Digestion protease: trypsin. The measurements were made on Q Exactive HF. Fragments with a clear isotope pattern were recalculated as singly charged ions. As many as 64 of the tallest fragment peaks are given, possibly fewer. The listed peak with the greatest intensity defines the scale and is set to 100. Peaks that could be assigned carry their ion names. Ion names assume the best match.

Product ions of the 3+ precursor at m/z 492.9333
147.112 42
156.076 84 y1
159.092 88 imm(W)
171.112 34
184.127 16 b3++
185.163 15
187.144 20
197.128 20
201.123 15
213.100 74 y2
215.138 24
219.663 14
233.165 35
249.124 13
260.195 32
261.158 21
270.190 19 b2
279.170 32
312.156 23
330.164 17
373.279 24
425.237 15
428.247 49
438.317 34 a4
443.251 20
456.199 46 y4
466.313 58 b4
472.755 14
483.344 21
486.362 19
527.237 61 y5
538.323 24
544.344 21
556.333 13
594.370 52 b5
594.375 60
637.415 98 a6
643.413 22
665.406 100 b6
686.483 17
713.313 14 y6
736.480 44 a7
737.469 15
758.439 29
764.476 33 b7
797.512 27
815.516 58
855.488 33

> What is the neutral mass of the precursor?
Evaluating 3 × (m/z − 1.00728) gives 1475.778 Da.

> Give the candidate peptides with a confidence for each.
RIPVQAVWAGWGH, probability 0.99